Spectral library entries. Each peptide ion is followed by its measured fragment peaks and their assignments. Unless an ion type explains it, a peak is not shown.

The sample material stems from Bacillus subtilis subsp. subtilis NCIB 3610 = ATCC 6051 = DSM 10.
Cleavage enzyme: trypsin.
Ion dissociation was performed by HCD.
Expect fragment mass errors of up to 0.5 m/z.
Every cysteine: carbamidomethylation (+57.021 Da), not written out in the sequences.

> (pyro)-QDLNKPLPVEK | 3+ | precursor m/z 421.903
276.1 532 y2+
322.1 204 b3-H2O+
342.0 144 y6++
375.3 164 y3+
396.7 180 b7++ or y7-H2O++
472.2 999 y4+
473.2 306 y4+ M+1
585.2 110 y5+
679.2 115 b6+
682.3 210 y6+
683.3 101 y6+ M+1
Match probability: 0.99

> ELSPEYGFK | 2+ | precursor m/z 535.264
215.2 645 a2+
225.1 180 b2-H2O+
243.2 172 b2+
294.2 102 y2+
312.3 212 b3-H2O+
330.2 24 b3+
351.2 295 y3+
352.3 37 y3+ M+1
370.8 999 y6++
414.3 217 y7++
514.2 500 y4+
515.2 85 y4+ M+1
538.2 22 b5-H2O+
625.2 85 y5-H2O+
643.2 284 y5+
644.2 56 y5+ M+1
722.2 29 y6-H2O+
740.3 835 y6+
741.3 220 y6+ M+1
809.3 45 y7-H2O+
827.3 641 y7+
828.4 205 y7+ M+1
940.4 22 y8+
Match probability: 0.99

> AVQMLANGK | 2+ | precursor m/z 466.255
204.2 235 y2+
299.1 367 b3+
301.2 202 y3-NH3+
318.2 527 y3+
371.2 81 y4-H2O+
381.2 134 y7++
389.2 760 y4+
390.3 99 y4+ M+1
502.4 999 y5+
633.3 826 y6+
634.2 181 y6+ M+1
761.3 505 y7+
762.3 129 y7+ M+1
Match probability: 0.99

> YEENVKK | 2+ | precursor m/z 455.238
265.1 932 a2+
275.2 290 y2+
293.1 540 b2+
488.2 193 y4+
599.2 202 y5-H2O+
617.2 999 y5+ or b5-H2O+
746.3 661 y6+ or b6-NH3+
763.3 179 b6+
Match probability: 0.99

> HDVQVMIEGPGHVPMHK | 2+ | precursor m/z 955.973
235.2 109 b2-H2O+
253.1 463 b2+
284.3 151 y2+
334.1 294 b3-H2O+
352.2 106 b3+
452.2 390 a4+
480.2 292 b4+
481.3 109 b4+ M+1
512.1 999 y4+
513.1 300 y4+ M+1
579.3 140 b5+
611.2 98 y5+
710.2 291 b6+
823.3 127 b7+
1089.5 96 b10-NH3+
Match probability: 0.99